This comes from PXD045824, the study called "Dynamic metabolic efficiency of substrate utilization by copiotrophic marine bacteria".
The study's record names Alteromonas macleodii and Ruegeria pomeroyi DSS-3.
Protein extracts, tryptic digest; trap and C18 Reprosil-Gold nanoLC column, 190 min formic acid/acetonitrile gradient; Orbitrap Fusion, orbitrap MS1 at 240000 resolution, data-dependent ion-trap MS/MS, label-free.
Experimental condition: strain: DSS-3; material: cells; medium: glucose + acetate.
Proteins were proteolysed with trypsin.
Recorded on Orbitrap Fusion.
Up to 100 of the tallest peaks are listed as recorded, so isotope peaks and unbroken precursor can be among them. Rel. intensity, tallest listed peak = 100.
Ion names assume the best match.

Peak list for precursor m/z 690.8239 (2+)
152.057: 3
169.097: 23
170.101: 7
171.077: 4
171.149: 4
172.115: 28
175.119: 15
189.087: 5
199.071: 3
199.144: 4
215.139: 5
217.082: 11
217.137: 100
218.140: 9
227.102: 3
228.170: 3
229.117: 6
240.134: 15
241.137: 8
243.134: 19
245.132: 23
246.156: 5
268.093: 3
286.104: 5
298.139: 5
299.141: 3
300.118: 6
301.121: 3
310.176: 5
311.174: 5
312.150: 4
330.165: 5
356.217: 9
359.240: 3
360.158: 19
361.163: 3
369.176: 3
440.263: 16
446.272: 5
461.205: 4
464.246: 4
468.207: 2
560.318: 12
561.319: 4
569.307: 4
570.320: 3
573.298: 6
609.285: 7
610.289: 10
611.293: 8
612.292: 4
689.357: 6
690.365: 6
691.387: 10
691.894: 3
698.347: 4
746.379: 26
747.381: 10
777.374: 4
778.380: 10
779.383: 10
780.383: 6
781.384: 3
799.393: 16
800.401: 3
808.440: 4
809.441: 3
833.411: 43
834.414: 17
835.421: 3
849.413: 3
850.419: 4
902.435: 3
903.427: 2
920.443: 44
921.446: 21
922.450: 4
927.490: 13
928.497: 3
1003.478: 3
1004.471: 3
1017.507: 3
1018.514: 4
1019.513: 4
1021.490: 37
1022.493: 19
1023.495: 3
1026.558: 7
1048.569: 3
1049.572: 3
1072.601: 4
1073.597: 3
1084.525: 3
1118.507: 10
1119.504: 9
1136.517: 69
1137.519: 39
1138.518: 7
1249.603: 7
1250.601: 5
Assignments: 175.12 (y1), 246.16 (y2), 359.24 (y3), 446.27 (y4), 560.32 (y5), 746.38 (y7), 833.41 (y8), 920.44 (y9), 1021.49 (y10), 1136.52 (y11), 1249.60 (y12), 245.13 (b2), 360.16 (b3), 461.21 (b4), 902.44 (y9-H2O), 1003.48 (y10-H2O), 1118.51 (y11-H2O), 217.14 (a2), 171.08 (int TS-H2O), 189.09 (int TS), 199.07 (int DT-H2O), 217.08 (int DT), 229.12 (int LD), 330.17 (int LDT), 218.14 (a2 13C), 361.16 (b3 13C), 561.32 (y5 13C), 747.38 (y7 13C), 834.41 (y8 13C), 835.42 (y8 13C2), 921.45 (y9 13C), 922.45 (y9 13C2), 1022.49 (y10 13C), 1023.50 (y10 13C2), 1119.50 (y11-H2O 13C), 1137.52 (y11 13C), 1138.52 (y11 13C2), 1250.60 (y12 13C)
Candidates, best first:
1. MLDTSSGENSLAR, 0.99
Modifications: none | Elemental formula: C54H93N17O23S | Calculated monoisotopic mass: 1379.6351 Da | Precursor mass error: -1.3 ppm | Share of listed intensity explained: 61% | Bonds covered: 11 of 12 | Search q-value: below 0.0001 | Measured neutral mass: 1379.633 Da
Apparently also in the isolation window: LEIVKTEEPPAR, 2+, precursor 691.39. Ions: 243.13 (b2), 356.22 (b3), 440.26 (y4), 569.31 (y5), 698.35 (y6), 799.39 (y7), 927.49 (y8), 1026.56 (y9)